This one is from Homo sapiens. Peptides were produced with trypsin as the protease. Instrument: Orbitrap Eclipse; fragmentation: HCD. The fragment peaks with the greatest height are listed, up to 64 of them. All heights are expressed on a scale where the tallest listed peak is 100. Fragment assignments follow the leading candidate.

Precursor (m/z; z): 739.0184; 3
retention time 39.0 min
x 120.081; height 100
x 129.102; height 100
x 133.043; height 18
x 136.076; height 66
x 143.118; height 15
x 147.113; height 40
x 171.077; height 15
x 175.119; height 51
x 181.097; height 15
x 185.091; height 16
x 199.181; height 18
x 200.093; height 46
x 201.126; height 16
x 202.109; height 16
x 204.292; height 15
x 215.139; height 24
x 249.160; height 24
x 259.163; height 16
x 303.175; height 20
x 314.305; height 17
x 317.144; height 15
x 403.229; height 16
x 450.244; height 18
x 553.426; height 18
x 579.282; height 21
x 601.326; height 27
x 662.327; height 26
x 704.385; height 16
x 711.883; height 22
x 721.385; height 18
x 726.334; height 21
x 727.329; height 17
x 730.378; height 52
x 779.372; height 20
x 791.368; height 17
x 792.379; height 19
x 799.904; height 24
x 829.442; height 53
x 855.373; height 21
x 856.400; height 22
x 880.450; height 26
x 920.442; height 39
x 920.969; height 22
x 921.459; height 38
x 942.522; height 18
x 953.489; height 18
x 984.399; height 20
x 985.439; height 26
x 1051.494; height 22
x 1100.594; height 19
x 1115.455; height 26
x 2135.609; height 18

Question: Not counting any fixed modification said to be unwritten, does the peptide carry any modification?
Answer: Yes (oxidation on M15).

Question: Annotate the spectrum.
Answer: Imm-F at 120.081, y(1) at 175.119, y(2) at 303.175, y(3) at 450.244, y(4) at 579.282, y(5)-CH4SO at 662.327, y(5) at 726.334, b(7) at 730.378, y(6)-CH4SO at 791.368, b(8) at 829.442, y(6) at 855.373, b(9) at 942.522, y(7) at 984.399, b(11) at 1100.594, y(8) at 1115.455

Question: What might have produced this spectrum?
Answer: KTLNASDVLSAMEEM[+15.9949]EFQR [firm, 99%]

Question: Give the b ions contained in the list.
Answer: b7, b8, b9 and b11.

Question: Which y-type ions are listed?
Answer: y1, y2, y3, y4, y5, y6, y7 and y8.

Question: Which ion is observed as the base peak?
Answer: The peak at m/z 120.081 belongs to Imm-F, i.e. the immonium ion of phenylalanine.